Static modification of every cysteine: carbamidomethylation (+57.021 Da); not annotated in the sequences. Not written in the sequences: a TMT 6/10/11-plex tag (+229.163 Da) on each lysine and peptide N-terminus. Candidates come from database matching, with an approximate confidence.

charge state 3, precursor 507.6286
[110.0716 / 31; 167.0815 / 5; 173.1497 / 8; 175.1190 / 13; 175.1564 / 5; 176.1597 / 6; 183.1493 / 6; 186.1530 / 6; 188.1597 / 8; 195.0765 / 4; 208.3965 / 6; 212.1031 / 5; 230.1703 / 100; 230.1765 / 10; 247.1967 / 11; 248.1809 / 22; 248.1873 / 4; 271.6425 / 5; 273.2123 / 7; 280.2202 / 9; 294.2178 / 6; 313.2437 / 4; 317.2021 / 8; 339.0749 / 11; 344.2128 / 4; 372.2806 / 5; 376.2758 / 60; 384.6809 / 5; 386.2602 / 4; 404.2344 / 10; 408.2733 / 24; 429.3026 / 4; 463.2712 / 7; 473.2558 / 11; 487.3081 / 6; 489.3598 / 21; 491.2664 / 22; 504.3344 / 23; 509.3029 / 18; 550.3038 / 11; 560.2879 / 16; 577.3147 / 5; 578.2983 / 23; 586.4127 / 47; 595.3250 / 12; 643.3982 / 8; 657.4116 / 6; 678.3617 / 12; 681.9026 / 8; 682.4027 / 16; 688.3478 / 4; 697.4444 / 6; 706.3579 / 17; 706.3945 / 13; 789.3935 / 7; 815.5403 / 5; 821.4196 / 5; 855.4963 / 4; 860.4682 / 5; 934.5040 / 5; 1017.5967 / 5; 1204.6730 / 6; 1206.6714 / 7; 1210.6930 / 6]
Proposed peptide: SSSSQTQPLK
Reliability: 99%
Alternative assignments: none
Chemical formula: C59[13C]8H115N15[15N]2O22
Theoretical neutral mass: 1519.8612 Da
Source protein: Golgin subfamily B member 1 (GOLGB1, Q14789)
Residues: 2993-3002
Order taken from the database: T6-Q7
Fragment matches:
230.1703 → tag ion
317.2021 → b1
376.2758 → y1
404.2344 → b2
463.2712 → a3
473.2558 → b3-H2O
489.3598 → y2
491.2664 → b3
550.3038 → a4
560.2879 → b4-H2O
578.2983 → b4
586.4127 → y3
678.3617 → a5
688.3478 → b5-H2O
697.4444 → y4-NH3
706.3579 → b5
789.3935 → b6-H2O
1204.6730 → y9

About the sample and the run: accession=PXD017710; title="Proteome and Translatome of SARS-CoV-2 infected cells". The sample derives from Homo sapiens. Experimental condition: run type: fraction series; material: cells; fraction: 5. Proteins were proteolysed with trypsin. Spectra were acquired by HCD fragmentation; the instrument was Q Exactive HF.